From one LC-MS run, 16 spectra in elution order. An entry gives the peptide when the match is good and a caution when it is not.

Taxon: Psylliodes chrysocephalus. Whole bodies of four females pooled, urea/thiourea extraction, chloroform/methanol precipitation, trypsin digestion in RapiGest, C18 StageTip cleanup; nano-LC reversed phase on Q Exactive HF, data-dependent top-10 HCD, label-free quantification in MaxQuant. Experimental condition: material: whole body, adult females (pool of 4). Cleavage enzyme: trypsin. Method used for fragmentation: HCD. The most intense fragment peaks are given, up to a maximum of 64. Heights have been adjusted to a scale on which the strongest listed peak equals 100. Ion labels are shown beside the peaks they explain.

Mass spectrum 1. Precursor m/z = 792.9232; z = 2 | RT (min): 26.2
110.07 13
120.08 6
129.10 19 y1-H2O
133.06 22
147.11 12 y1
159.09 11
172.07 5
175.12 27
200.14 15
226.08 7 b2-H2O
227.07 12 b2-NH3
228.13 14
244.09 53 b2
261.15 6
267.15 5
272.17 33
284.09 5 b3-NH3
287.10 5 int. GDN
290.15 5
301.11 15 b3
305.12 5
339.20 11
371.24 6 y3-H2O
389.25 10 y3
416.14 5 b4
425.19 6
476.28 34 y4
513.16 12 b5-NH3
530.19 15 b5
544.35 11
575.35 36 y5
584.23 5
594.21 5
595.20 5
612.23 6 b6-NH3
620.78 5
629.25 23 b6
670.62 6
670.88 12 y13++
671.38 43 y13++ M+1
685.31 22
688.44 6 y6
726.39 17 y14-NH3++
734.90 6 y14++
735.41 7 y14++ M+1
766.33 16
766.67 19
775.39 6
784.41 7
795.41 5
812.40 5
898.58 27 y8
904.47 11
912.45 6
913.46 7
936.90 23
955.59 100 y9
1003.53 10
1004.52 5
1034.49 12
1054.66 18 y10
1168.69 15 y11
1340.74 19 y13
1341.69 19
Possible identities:
1. DQGDNVGPLIVSNKK at M+1: 0.99
Modifications: none
Calculated mass: 1582.8315 Da
Protein's organism: Psylliodes chrysocephalus
Neutral mass: 1583.832 Da (M+1 peak)

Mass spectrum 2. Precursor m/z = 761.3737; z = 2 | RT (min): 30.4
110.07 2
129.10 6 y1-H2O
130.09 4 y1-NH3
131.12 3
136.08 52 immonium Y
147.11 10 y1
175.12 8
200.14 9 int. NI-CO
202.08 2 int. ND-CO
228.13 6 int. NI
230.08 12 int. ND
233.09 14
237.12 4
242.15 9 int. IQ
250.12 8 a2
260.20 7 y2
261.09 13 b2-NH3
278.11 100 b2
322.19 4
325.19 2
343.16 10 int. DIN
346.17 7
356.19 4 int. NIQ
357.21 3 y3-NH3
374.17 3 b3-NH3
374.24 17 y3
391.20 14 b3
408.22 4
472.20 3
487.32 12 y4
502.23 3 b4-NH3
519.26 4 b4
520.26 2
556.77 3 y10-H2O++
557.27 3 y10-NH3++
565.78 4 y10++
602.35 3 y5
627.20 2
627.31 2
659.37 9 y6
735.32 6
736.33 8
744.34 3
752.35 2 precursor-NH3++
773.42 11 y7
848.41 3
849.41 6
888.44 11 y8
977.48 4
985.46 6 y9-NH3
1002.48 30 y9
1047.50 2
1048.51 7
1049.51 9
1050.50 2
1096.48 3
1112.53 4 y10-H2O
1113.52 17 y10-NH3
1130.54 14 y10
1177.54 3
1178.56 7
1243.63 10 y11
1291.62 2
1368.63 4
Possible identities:
1. YNIQNDNGDINLK at M+1: 0.99
Modifications: none
Calculated mass: 1519.7267 Da
Protein's organism: Psylliodes chrysocephalus
Neutral mass: 1520.733 Da (M+1 peak)

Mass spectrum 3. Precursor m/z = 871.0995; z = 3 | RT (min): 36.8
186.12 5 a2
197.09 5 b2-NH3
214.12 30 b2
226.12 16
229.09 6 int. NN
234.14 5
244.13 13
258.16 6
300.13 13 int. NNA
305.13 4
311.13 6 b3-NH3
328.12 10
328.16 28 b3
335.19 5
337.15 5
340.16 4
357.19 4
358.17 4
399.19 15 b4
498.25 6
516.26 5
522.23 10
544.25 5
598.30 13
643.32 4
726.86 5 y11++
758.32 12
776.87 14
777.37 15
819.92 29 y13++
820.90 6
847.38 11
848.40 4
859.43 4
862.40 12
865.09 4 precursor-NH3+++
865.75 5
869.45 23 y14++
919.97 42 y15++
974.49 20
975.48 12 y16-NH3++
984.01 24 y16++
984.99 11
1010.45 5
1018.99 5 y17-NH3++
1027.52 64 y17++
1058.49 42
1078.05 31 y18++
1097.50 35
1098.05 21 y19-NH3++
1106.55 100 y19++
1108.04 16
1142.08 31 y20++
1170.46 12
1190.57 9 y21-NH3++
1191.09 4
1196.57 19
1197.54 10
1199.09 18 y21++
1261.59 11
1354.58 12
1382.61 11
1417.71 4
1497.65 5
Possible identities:
1. VNNAGTSQTVSVVVQYRPEEYNR at M+1: 0.90
Modifications: none
Calculated mass: 2609.2834 Da
Protein's organism: Psylliodes chrysocephalus
Neutral mass: 2610.277 Da (M+1 peak)

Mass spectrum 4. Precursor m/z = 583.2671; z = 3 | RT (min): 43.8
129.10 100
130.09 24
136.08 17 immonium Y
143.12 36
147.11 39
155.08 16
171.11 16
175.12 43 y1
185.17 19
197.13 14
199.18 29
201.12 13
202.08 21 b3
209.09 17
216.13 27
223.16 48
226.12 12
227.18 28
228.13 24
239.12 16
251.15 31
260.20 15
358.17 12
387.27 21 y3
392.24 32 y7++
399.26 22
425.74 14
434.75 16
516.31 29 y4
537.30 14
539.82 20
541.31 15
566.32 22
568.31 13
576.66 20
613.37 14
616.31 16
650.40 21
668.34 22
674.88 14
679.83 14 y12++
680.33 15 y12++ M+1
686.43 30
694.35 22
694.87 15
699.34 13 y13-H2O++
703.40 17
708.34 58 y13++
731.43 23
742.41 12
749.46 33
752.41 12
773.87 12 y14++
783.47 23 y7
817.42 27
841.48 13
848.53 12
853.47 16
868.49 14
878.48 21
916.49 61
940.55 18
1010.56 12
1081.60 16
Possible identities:
1. GGSMGSYTDSPGIEVIR plus a sodium ion in place of a proton (+21.982 Da), site not determined: 0.90
Protein's organism: Psylliodes chrysocephalus
Neutral mass: 1746.779 Da

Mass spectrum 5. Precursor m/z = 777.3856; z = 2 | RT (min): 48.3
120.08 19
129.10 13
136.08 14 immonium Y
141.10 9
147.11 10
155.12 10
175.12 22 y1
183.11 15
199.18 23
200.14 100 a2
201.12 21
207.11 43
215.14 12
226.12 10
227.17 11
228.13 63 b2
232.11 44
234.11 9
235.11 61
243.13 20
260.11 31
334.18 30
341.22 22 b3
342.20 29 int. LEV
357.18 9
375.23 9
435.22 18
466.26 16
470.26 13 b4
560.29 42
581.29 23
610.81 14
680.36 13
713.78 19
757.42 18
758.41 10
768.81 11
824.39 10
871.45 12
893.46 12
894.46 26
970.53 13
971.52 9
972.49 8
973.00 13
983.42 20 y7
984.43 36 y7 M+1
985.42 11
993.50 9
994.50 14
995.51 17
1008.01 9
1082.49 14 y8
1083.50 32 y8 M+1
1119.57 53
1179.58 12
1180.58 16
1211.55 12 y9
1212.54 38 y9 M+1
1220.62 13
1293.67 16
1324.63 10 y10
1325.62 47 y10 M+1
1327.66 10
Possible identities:
1. NILEVC(+57.02)ENYIER at M+2: 0.60
Neutral mass: 1552.757 Da (M+2 peak)

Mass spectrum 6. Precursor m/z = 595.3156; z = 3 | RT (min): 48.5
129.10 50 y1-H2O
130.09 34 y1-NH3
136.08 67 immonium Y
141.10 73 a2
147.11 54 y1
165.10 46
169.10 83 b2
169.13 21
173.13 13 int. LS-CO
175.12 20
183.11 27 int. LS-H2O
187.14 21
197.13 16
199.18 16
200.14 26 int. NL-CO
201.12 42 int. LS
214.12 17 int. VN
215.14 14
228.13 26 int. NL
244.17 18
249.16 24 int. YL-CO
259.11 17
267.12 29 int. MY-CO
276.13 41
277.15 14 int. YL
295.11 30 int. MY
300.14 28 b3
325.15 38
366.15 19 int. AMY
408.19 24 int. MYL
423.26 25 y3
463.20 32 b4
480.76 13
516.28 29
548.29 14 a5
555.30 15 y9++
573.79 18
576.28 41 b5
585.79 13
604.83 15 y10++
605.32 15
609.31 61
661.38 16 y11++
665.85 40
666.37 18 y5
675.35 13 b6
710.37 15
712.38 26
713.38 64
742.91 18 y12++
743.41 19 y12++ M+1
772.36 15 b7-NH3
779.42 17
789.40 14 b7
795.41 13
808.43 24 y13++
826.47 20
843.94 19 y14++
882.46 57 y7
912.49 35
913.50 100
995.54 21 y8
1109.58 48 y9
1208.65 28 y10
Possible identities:
1. PAMYLVNLSEKDYIK: 0.99
Modifications: none
Calculated mass: 1782.9226 Da
Protein's organism: Psylliodes chrysocephalus
Neutral mass: 1782.925 Da

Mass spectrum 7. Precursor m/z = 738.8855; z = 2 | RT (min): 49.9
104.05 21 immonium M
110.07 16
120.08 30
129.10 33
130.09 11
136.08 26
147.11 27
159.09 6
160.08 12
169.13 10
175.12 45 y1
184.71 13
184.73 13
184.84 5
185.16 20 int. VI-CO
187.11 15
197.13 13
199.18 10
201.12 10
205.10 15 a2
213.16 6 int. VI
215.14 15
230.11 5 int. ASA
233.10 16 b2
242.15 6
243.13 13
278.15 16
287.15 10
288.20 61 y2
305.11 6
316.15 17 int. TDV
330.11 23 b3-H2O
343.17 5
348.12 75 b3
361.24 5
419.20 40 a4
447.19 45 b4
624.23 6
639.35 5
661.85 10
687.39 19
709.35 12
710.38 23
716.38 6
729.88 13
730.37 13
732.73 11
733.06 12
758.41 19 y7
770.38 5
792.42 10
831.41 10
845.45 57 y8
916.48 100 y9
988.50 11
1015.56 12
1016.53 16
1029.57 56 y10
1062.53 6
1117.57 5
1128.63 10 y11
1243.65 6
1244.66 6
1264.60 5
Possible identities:
1. MTDVIASANLGDIR at M+1: 0.99
Modifications: none
Calculated mass: 1474.7450 Da
Protein's organism: Psylliodes chrysocephalus
Neutral mass: 1475.756 Da (M+1 peak)

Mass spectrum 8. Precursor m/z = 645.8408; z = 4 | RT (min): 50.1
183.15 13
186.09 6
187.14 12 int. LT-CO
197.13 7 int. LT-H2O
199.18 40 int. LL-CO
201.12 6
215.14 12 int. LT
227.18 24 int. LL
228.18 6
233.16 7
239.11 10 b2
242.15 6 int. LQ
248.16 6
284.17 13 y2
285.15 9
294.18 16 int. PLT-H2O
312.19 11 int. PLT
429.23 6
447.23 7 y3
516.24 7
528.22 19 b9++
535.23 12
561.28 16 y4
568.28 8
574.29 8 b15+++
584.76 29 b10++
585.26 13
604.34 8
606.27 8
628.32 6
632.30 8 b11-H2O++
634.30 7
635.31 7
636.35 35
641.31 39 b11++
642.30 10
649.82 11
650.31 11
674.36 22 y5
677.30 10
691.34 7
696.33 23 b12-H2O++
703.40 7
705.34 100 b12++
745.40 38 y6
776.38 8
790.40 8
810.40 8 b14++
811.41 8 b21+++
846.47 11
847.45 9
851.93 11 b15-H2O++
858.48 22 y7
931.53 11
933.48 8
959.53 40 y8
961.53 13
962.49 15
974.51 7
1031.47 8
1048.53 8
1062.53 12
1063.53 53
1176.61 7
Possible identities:
1. HTTMQTSMHLLQPLTLAINYHK at M+2: 0.99
Modifications: none
Calculated mass: 2577.3196 Da
Protein's organism: Psylliodes chrysocephalus
Neutral mass: 2579.334 Da (M+2 peak)

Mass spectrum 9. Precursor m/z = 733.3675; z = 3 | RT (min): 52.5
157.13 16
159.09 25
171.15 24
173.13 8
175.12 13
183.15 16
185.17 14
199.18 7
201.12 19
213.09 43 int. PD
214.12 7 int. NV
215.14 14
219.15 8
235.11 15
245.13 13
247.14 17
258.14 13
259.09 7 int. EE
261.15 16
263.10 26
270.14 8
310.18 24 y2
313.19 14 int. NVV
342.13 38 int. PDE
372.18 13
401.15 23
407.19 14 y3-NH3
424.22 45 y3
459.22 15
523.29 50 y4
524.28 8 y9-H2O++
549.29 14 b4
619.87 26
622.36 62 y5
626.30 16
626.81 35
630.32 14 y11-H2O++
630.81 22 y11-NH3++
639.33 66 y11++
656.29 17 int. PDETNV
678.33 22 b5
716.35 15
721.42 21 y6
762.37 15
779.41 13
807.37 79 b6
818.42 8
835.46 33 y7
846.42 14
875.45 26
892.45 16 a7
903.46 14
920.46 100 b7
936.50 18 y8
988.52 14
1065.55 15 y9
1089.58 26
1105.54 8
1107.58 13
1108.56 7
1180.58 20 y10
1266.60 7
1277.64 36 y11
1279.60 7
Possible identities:
1. KC(+57.02)FIEEIPDETNVVVNYK at M+1: 0.99
Modifications: carbamidomethylation on C2
Calculated mass: 2196.0773 Da
Protein's organism: Psylliodes chrysocephalus
Neutral mass: 2197.081 Da (M+1 peak)

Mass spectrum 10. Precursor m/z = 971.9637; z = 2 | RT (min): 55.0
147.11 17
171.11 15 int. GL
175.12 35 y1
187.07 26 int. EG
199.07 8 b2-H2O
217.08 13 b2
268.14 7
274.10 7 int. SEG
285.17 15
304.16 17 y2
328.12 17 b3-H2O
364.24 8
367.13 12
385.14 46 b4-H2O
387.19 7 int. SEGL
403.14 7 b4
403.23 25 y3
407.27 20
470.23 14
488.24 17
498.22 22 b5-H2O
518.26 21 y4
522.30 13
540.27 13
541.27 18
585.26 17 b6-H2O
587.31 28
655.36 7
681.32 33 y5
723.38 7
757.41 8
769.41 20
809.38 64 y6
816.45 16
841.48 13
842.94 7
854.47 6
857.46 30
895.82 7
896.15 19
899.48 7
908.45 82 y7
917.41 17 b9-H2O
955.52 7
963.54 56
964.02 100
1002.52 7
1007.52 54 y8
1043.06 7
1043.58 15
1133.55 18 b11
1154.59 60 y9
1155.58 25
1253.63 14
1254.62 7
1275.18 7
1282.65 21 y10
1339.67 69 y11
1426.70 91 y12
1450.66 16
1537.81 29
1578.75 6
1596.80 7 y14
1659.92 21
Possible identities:
1. ESEGLSGQFVVQYDVER at M+1: 0.99
Modifications: none
Calculated mass: 1940.9116 Da
Protein's organism: Psylliodes chrysocephalus
Neutral mass: 1941.913 Da (M+1 peak)

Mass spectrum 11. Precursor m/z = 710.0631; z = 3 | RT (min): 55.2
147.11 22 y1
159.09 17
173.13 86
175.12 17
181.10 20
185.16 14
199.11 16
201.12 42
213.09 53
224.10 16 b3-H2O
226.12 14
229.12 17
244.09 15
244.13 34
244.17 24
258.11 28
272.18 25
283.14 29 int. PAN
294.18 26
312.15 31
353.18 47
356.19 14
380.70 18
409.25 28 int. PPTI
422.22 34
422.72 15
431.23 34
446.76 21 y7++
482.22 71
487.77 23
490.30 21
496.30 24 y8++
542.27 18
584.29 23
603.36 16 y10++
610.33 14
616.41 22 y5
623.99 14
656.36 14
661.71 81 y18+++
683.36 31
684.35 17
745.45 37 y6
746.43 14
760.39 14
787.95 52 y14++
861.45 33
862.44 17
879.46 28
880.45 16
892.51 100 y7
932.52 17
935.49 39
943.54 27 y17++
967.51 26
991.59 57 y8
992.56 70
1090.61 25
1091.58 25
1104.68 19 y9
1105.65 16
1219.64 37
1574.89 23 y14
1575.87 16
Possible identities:
1. GSPPTIPANSTLVFEVELKK at M+1: 0.90
Modifications: none
Calculated mass: 2126.1623 Da
Protein's organism: Psylliodes chrysocephalus
Neutral mass: 2127.167 Da (M+1 peak)

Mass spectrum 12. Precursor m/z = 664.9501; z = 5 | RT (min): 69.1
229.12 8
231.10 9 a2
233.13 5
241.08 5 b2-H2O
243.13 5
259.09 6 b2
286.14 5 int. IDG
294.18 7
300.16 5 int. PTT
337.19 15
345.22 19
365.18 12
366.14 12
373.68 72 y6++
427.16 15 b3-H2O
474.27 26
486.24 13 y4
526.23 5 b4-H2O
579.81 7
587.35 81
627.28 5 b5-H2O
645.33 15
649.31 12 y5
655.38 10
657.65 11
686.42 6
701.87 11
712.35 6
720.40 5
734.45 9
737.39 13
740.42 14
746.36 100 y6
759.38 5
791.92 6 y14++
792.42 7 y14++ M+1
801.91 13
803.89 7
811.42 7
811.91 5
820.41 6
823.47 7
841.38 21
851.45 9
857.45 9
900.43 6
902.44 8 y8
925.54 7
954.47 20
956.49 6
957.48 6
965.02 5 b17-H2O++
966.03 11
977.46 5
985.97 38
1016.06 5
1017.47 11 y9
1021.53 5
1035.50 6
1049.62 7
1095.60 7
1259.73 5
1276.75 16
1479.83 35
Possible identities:
1. EEWVTLKPTTPFGHLPILEIDGVPYSHSR at M+2: 0.90
Modifications: none
Calculated mass: 3317.7085 Da
Protein's organism: Psylliodes chrysocephalus
Neutral mass: 3319.714 Da (M+2 peak)

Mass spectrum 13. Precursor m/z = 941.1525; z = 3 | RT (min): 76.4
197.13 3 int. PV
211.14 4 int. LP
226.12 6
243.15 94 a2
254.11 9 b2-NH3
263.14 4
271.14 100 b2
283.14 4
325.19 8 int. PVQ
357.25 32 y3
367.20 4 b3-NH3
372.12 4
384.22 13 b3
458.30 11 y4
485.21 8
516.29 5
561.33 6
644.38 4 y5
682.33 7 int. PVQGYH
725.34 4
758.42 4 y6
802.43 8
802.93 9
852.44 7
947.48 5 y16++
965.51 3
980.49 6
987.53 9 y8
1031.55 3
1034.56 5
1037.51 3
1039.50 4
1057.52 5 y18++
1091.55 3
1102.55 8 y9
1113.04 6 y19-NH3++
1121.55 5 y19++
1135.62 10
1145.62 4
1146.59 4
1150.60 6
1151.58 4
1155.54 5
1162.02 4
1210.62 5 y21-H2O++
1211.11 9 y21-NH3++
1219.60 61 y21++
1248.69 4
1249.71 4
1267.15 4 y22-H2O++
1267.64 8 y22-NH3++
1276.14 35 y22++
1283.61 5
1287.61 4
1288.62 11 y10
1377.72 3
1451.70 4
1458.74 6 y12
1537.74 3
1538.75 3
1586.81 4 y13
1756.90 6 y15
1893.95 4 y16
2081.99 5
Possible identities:
1. (+57.02)-NVLPVQGYHGIQGLWDTQNWTPLK: 0.70
Neutral mass: 2820.436 Da

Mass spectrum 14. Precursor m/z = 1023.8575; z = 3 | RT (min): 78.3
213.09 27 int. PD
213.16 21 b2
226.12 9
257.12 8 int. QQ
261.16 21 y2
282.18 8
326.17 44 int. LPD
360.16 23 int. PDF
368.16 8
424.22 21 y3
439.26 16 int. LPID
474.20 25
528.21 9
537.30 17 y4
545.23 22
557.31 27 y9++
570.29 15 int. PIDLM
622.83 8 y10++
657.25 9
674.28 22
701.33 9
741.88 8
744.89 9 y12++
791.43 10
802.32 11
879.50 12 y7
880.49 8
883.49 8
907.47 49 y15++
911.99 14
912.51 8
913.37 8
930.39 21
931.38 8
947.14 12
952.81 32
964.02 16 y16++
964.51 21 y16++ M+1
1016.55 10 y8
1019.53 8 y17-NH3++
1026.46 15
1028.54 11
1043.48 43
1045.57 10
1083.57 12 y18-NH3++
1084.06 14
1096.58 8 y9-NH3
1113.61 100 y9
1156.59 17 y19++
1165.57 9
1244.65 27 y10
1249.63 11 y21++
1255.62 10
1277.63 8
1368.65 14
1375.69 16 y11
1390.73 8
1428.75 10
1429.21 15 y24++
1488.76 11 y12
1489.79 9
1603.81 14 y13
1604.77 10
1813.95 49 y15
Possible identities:
1. VLPDFN(+0.98)AEQQLPIDLMMPHTQILYNK: 0.45
2. VLPDFNAEQQLPIDLMMPHTQILYNK at M+1: 0.30
3. VLPDFNAEQQ(+0.98)LPIDLMMPHTQILYNK: 0.20
Protein's organism: Psylliodes chrysocephalus
Neutral mass: 3068.551 Da

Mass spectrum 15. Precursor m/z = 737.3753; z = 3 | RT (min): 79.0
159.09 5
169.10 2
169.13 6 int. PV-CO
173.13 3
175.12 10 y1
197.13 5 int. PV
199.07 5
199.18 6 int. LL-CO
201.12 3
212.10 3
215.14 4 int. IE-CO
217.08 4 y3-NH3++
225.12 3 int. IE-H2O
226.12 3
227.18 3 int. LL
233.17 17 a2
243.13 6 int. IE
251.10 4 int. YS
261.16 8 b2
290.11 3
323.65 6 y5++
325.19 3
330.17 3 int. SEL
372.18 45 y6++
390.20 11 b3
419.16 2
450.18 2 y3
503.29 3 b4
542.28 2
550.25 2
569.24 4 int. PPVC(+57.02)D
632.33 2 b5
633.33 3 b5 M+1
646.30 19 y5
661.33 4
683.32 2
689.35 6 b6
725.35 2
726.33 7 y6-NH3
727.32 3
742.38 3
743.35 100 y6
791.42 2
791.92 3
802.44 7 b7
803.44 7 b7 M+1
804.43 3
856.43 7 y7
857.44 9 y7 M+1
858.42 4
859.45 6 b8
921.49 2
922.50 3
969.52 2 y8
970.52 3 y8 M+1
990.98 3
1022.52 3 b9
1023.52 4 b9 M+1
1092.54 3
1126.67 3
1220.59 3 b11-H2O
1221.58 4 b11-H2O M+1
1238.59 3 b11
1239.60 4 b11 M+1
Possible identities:
1. FIEIEGIGYSELLPPVC(+57.02)DR at M+3: 0.99
Modifications: carbamidomethylation on C17
Calculated mass: 2206.0980 Da
Protein's organism: Psylliodes chrysocephalus
Neutral mass: 2209.104 Da (M+3 peak)

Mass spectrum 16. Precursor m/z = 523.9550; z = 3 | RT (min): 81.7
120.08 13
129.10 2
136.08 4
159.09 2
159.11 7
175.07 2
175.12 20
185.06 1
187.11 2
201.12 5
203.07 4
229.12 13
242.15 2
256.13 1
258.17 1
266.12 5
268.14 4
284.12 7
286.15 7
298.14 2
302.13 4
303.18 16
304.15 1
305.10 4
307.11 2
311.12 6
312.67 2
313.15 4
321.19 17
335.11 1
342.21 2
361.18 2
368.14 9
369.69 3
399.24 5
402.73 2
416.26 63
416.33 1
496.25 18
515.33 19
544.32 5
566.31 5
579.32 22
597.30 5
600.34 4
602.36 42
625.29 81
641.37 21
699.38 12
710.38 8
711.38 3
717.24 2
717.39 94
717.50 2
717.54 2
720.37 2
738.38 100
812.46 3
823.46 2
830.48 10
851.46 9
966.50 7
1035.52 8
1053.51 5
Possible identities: not identified
Neutral mass: 1568.843 Da